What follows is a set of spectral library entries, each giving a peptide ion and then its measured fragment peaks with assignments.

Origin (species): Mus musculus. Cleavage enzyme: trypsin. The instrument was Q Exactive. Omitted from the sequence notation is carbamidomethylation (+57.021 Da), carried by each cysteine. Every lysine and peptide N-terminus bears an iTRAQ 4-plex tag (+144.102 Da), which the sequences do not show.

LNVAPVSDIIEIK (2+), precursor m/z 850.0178
110.0710/0.13
120.0810/0.38
136.0760/0.30
145.1080/0.55 <cleaved tag>
159.0920/0.13
169.1340/0.16 <int PV-CO>
175.1190/0.28
178.1980/0.14
197.1280/0.16 <int PV>
228.1820/0.13
258.1940/0.24 <b1>
291.2150/1.00 <y1>
313.1420/0.24
316.1500/0.13 <int SDI>
341.1360/0.33
348.2380/0.15
372.2370/0.84 <b2>
388.2670/0.41
399.1870/0.55 <int PVSD>
404.2980/0.55 <y2>
405.2580/0.21
443.3100/0.66 <a3>
449.2840/0.12
471.3040/0.91 <b3>
506.3050/0.20
512.2710/0.24 <int PVSDI>
515.3280/0.15 <y3-H2O>
533.3410/0.36 <y3>
542.3420/0.51 <b4>
625.3560/0.12 <int PVSDII>
646.4230/0.20 <y4>
721.4670/0.11
741.3440/0.11
751.3570/0.16
754.4010/0.18
759.5110/0.12 <y5>
809.3790/0.16
943.5680/0.11
1157.6860/0.24 <y9>
1228.7250/0.14 <y10>
How sure: high, 99%

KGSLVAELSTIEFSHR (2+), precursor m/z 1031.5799
110.0710/0.32 <imm(H)>
138.0550/0.17
145.1080/0.55 <cleaved tag>
158.0920/0.14 <y1-NH3>
175.1190/1.00 <y1>
225.0980/0.14 <int SH>
244.1770/0.12
252.1450/0.12
258.1930/0.15
291.2150/0.35
312.1770/0.14 <y2>
314.2010/0.13
390.2090/0.30
390.2830/0.20
428.3010/0.25
435.2660/0.12
487.3000/0.17
530.3910/0.17
543.3510/0.27 <b3-H2O>
546.2780/0.39 <y4>
561.3630/0.14 <b3>
629.3600/0.13
646.4500/0.36 <a4>
674.4440/0.42 <b4>
717.7300/0.13
773.5120/0.41 <b5>
844.5470/0.22 <b6>
861.4680/0.18
872.4110/0.13
889.4590/0.18 <y7>
894.9580/0.28
903.4190/0.21
973.5930/0.35 <b7>
976.4820/0.22 <y8>
1089.5670/0.16 <y9>
1289.6479/0.35 <y11>
1388.7020/0.17
1531.6990/0.19
1532.7111/0.35
1919.0280/0.25
How sure: high, 99%

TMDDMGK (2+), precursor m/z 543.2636
110.0710/0.17
136.0760/0.11
145.1080/0.58 <cleaved tag>
175.1190/0.48
218.1620/0.19 <a1>
226.1180/0.12
246.1560/0.39 <b1>
259.1520/0.14
273.1670/0.16
274.1520/0.24
291.2150/0.68 <y1>
331.1730/0.12
348.2360/0.43 <y2>
402.2460/0.14
407.7430/0.14
422.2150/0.11
430.2400/0.21
479.2770/0.65 <y3>
484.2510/0.22
492.2240/0.25 <b3>
501.2780/0.25
522.3020/0.23
534.2980/0.12
585.2780/0.11
594.3040/0.34 <y4>
601.2940/0.12
607.2510/0.36 <b4>
664.3430/0.14
698.3660/0.15
709.3310/0.25 <y5>
717.4270/0.24
811.4530/0.11
814.4790/0.37
827.4050/0.22
840.3720/0.28 <y6>
899.4940/0.11
923.3970/0.11
924.4150/0.11
940.4990/0.25
941.4250/1.00
How sure: high, 99%

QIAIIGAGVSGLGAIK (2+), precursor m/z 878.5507
101.0710/0.08 <imm(Q)>
110.0710/0.19
120.0810/0.15
136.0760/0.20
138.0550/0.12
145.1080/0.38 <cleaved tag>
159.0910/0.09
175.1190/0.34
242.1500/0.10 <int IGA>
245.1730/0.14 <a1>
258.1930/0.16
273.1680/0.63 <b1>
291.2150/0.67 <y1>
360.1990/0.44
386.2510/0.33 <b2>
404.2990/0.33 <y2>
429.2940/0.09 <a3>
438.2830/0.24
457.2890/1.00 <b3>
459.2690/0.18
475.3360/0.14 <y3>
532.3570/0.24 <y4>
542.3780/0.07 <a4>
570.3730/0.42 <b4>
572.3510/0.12
645.4400/0.09 <y5>
664.3820/0.12
686.3960/0.10
702.4630/0.11 <y6>
740.4760/0.07 <b6>
757.4340/0.12
789.4950/0.18 <y7>
861.4690/0.11
862.4530/0.07
886.4780/0.13
887.4770/0.15
945.5870/0.07 <y9>
1073.6450/0.13 <y11>
1186.7280/0.10 <y12>
1397.7380/0.12
How sure: high, 99%

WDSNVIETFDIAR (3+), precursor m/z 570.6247
110.0710/0.09
120.0810/0.18 <imm(F)>
136.0760/0.10
145.1090/0.14 <cleaved tag>
159.0920/0.05 <imm(W)>
175.1190/0.25 <y1>
215.1390/0.04
221.1290/0.07
229.1300/0.06 <y2-NH3>
246.1560/0.09 <y2>
263.1030/0.06 <int FD>
291.2150/0.20
331.1880/0.11 <b1>
348.2360/0.05
359.2400/0.36 <y3>
364.1500/0.08 <int TFD>
446.2160/0.14 <b2>
457.2900/0.05
461.3200/0.05
474.2670/0.21 <y4>
475.1830/0.05
515.2370/0.07 <b3-H2O>
533.2490/0.12 <b3>
535.3010/0.05
619.2950/0.09 <a4>
621.3360/0.19 <y5>
626.8190/0.05
629.2800/0.22 <b4-H2O>
645.2900/0.05
647.2910/1.00 <b4>
648.3930/0.05
718.3630/0.12 <a5>
720.3690/0.07
722.3830/0.37 <y6>
746.3600/0.57 <b5>
833.4150/0.20 <y7-H2O>
851.4260/0.53 <y7>
859.4470/0.05 <b6>
964.5110/0.14 <y8>
995.5270/0.09
How sure: high, 99%